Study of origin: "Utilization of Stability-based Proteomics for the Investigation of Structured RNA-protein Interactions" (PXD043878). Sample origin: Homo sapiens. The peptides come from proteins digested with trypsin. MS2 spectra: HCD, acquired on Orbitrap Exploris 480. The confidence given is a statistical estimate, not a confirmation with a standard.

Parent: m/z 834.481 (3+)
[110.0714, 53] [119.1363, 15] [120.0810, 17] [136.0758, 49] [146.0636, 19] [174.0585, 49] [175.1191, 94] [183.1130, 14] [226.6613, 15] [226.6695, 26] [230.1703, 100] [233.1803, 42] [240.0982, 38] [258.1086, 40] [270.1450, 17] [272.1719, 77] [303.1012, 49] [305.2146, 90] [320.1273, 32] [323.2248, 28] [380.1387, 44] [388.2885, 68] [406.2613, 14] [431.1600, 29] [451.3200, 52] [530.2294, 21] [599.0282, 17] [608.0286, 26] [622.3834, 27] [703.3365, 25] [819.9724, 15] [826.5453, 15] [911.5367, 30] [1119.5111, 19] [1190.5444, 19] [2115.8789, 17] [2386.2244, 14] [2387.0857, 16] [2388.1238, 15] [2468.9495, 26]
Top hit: (+42.01)-MEQVNELK(+304.21)EK(+304.21)GNK(+304.21)
Certainty: confident
PTMs: acetylation on the N-terminus, a TMTpro tag on K8, a TMTpro tag on K10 and a TMTpro tag on K13; Formula: C90[13C]21H188N22[15N]6O33S; Bonds covered: 6 of 12; Source protein: Stress-induced-phosphoprotein 1 (STIP1, P31948); Organism: Homo sapiens; Residues the ladder does not order: N5-K10, G11-N12
Annotation:
[110.0714, 53] [unknown] [119.1363, 15] [unknown] [120.0810, 17] [unknown] [136.0758, 49] [unknown] [146.0636, 19] [a1] [174.0585, 49] [b1] [175.1191, 94] [unknown] [183.1130, 14] [unknown] [226.6613, 15] [unknown] [226.6695, 26] [unknown] [230.1703, 100] [unknown] [233.1803, 42] [unknown] [240.0982, 38] [unknown] [258.1086, 40] [unknown] [270.1450, 17] [unknown] [272.1719, 77] [unknown] [303.1012, 49] [b2] [305.2146, 90] [whole tag] [320.1273, 32] [unknown] [323.2248, 28] [unknown] [380.1387, 44] [unknown] [388.2885, 68] [unknown] [406.2613, 14] [unknown] [431.1600, 29] [b3] [451.3200, 52] [y1] [530.2294, 21] [b4] [599.0282, 17] [unknown] [608.0286, 26] [unknown] [622.3834, 27] [y3] [703.3365, 25] [unknown] [819.9724, 15] [unknown] [826.5453, 15] [unknown] [911.5367, 30] [unknown] [1119.5111, 19] [unknown] [1190.5444, 19] [unknown] [2115.8789, 17] [unknown] [2386.2244, 14] [unknown] [2387.0857, 16] [unknown] [2388.1238, 15] [unknown] [2468.9495, 26] [unknown]